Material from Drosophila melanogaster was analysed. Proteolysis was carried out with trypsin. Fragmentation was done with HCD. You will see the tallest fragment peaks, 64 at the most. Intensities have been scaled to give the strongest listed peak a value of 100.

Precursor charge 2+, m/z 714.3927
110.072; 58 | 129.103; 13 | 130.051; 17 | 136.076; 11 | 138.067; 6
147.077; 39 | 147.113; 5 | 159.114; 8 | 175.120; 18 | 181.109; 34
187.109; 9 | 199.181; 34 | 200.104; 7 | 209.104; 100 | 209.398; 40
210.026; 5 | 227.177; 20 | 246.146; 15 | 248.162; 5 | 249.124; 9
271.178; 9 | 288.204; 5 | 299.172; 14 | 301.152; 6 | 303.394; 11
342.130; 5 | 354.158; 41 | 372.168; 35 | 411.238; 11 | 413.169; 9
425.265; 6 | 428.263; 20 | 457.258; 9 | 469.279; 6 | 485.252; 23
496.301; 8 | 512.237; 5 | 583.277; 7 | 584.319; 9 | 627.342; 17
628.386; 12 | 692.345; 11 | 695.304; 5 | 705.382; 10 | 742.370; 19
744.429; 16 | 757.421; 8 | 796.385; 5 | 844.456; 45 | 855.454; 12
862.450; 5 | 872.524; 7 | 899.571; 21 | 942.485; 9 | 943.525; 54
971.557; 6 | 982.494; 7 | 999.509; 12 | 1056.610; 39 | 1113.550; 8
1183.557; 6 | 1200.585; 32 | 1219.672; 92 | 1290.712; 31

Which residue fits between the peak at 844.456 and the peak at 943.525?
Subtraction gives 99.069, which matches the residue mass of valine (V) (99.068).

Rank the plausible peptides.
HAYIVSESIPGVR
ID confidence: confident, 99%

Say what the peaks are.
175.120,y1+
428.263,y4+
628.386,y6+
757.421,y7+
844.456,y8+
943.525,y9+
1056.610,y10+
1219.672,y11+
1290.712,y12+
209.104,b2+
372.168,b3+
485.252,b4+
584.319,b5+
411.238,y4-NH3+
354.158,b3-H2O+
181.109,a2+
457.258,a4+
705.382,parent-H2O++
159.114,int(VS-CO)
187.109,int(VS)
110.072,imm(H)
136.076,imm(Y)
Probable second peptide in the scan: ILSNGSIDMAHLR, 2+, precursor 713.88. Ions: b2+ 227.177, y2+ 288.204, y3+ 425.265, y4+ 496.301, y5+ 627.342, y6+ 742.370, y7+ 855.454, y8+ 942.485, y9+ 999.509, y10+ 1113.550, y11+ 1200.585